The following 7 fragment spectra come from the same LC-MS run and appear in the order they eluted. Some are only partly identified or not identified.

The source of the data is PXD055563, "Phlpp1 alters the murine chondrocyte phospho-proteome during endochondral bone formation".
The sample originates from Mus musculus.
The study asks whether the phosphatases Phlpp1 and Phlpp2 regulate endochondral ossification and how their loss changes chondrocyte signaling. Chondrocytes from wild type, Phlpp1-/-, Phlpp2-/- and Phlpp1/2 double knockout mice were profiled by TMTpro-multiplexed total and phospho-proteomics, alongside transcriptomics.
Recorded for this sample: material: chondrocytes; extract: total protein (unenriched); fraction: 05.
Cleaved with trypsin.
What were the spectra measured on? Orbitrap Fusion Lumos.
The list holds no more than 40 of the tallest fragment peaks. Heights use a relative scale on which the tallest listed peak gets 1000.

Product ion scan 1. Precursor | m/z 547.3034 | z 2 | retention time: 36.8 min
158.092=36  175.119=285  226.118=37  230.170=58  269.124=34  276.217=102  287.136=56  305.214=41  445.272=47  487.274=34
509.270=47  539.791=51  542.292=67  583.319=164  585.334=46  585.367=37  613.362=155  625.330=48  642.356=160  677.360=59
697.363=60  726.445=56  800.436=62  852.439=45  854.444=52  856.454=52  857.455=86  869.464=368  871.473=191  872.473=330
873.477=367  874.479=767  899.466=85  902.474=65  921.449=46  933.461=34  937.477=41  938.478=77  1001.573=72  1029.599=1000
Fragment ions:
  175.119 y1 +R
  585.334 y5
  642.356 y6 +G
  509.270 b2 +(tmtpro)-M(ox)G
  677.360 b4 +PA
  158.092 y1-NH3
  287.136 y2-NH3
  625.330 y6-NH3
  445.272 b2-CH4SO
  613.362 b4-CH4SO
  726.445 b5-CH4SO
  305.214 tag ion
Candidates, best first:
* (tmtpro)-M(ox)GPAIER, 0.85
PTMs: a TMTpro tag on the N-terminus and oxidation on M1 | Calculated mass: 1092.5922 Da | Matched intensity: 19% | Order not shown by the fragments: P3-A4, I5-E6

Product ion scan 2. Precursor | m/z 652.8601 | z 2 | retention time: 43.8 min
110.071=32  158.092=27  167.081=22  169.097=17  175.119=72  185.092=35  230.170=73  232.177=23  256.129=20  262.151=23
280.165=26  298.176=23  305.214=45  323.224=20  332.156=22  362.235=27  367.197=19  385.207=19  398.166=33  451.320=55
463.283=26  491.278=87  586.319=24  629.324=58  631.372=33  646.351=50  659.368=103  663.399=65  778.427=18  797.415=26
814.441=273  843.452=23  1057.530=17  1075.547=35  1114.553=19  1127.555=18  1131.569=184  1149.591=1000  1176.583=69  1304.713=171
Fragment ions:
  175.119 y1 +R
  262.151 y2 +S
  646.351 y6
  814.441 y8 +PA
  362.235 b1 +(tmtpro)-G
  491.278 b2 +E
  659.368 b4 +PA
  843.452 b6 +PS
  158.092 y1-NH3
  332.156 y3-NH3
  629.324 y6-NH3
  797.415 y8-NH3
  463.283 a2
  631.372 a4
  1304.713 prec
  256.129 int(APS)
  280.165 int(PSL-H2O)
  298.176 int(PSL)
  385.207 int(PSLS)
  305.214 tag ion
Candidates, best first:
* (tmtpro)-GEPAPSLSSR, 0.99
PTMs: a TMTpro tag on the N-terminus | Calculated mass: 1303.7057 Da | Matched intensity: 39% | Order not shown by the fragments: P3-A4, P5-S6, L7-S8

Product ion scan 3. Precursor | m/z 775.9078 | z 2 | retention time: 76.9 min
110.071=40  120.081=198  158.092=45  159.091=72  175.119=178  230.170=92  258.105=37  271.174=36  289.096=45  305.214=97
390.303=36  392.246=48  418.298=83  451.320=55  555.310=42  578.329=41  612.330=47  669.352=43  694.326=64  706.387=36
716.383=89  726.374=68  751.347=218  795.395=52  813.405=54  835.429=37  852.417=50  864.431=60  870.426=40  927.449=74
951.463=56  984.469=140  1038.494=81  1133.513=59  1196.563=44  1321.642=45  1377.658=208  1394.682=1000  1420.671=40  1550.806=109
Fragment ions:
  175.119 y1 +R
  716.383 y5
  1133.513 y8 +C(cam)QE
  418.298 b1 +(tmtpro)-L
  578.329 b2 +C(cam)
  706.387 b3 +Q
  835.429 b4 +E
  158.092 y1-NH3
  271.174 y2-NH3
  390.303 a1
  1550.806 prec
  159.091 Imm-W
  305.214 tag ion
Candidates, best first:
* (tmtpro)-LC(cam)QENQWLR, 0.99
PTMs: a TMTpro tag on the N-terminus and carbamidomethylation on C2 | Calculated mass: 1549.7996 Da | Matched intensity: 24% | Order not shown by the fragments: N5-L8

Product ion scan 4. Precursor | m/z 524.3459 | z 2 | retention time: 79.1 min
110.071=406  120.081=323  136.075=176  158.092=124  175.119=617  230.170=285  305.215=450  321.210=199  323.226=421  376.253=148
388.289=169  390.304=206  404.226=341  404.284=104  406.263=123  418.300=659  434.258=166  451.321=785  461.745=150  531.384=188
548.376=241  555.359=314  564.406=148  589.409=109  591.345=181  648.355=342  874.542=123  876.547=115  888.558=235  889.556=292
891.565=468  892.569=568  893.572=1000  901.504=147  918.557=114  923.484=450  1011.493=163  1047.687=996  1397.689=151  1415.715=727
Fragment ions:
  175.119 y1 +R
  376.253 b1 +(tmtpro)-A
  158.092 y1-NH3
  555.359 y5-H2O
  1047.687 prec
  305.215 tag ion
Candidates, best first:
* (tmtpro)-AVIATLR, 0.80

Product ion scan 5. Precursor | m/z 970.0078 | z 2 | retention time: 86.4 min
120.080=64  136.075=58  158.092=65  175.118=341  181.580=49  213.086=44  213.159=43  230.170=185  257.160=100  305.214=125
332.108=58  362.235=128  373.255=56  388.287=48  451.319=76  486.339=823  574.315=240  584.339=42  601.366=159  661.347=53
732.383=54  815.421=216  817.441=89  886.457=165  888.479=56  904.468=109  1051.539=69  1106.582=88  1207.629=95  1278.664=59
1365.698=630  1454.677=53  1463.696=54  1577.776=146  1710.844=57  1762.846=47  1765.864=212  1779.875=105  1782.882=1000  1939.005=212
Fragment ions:
  175.118 y1 +R
  373.255 y3 +VV
  486.339 y4 +L
  601.366 y5 +D
  817.441 y7 +SE
  888.479 y8 +A
  1106.582 y10 +AF
  1207.629 y11 +T
  1278.664 y12 +A
  1365.698 y13 +S
  1577.776 y15 +PD
  362.235 b1 +(tmtpro)-G
  574.315 b3 +PD
  661.347 b4 +S
  732.383 b5 +A
  904.468 b7 +TA
  1051.539 b8 +F
  158.092 y1-NH3
  257.160 y2-NH3
  584.339 y5-NH3
  1463.696 y14-NH3
  815.421 b6-H2O
  886.457 b7-H2O
  1939.005 prec
  213.086 int(PD)
  213.159 int(LV)
  332.108 int(SED)
  120.080 Imm-F
  305.214 tag ion
Candidates, best first:
* (tmtpro)-GPDSATAFASEDLVVR, 0.99
PTMs: a TMTpro tag on the N-terminus | Calculated mass: 1938.0019 Da | Matched intensity: 70% | Order not shown by the fragments: P2-D3, S10-E11

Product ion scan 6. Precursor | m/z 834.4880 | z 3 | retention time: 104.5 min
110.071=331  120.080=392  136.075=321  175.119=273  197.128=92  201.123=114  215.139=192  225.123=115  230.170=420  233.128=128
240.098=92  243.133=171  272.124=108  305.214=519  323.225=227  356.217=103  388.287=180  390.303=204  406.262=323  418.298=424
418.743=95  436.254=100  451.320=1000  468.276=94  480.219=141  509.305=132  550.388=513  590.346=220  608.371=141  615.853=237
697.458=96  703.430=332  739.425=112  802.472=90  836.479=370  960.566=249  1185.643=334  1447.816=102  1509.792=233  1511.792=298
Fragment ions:
  451.320 y1 +K(tmtpro)
  739.425 y4 +SNS
  836.479 y5 +P
  418.743 y5²⁺
  615.853 y9²⁺
  406.262 b1 +(tmtpro)-T
  590.346 b3 +PS
  703.430 b4 +L
  960.566 b7 +ISG
  305.214 tag ion
Candidates, best first:
* (tmtpro)-TPSLISGIPTPPSLPSNSK(tmtpro), 0.90
PTMs: a TMTpro tag on the N-terminus and a TMTpro tag on K19 | Calculated mass: 2500.4398 Da | Matched intensity: 36% | Order not shown by the fragments: P2-S3, I5-G7, I8-T10, P11-L14, S16-S18

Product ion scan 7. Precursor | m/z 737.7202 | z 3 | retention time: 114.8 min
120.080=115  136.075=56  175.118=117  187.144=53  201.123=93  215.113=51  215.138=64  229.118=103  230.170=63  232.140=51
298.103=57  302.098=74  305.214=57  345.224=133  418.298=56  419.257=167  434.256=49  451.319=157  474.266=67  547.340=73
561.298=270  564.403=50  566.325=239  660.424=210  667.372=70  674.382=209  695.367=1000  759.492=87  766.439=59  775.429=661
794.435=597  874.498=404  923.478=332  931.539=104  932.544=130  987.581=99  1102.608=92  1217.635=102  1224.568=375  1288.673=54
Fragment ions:
  175.118 y1 +R
  232.140 y2 +G
  345.224 y3 +L
  474.266 y4 +E
  561.298 y5 +S
  674.382 y6 +I
  775.429 y7 +T
  874.498 y8 +V
  987.581 y9 +L
  1102.608 y10 +D
  1217.635 y11 +D
  1288.673 y12 +A
  419.257 b1 +(tmtpro)-N
  566.325 b2 +F
  695.367 b3 +E
  794.435 b4 +V
  923.478 b5 +E
  1224.568 b8 +ADD
  215.113 y2-NH3
  667.372 a3
  766.439 a4
  187.144 int(TI-CO)
  201.123 int(VT)
  215.138 int(TI)
  229.118 int(EV)
  302.098 int(ADD)
  120.080 Imm-F
  305.214 tag ion
Candidates, best first:
* (tmtpro)-NFEVEADDLVTISELGR, 0.99
PTMs: a TMTpro tag on the N-terminus | Calculated mass: 2210.1391 Da | Matched intensity: 84% | Order not shown by the fragments: none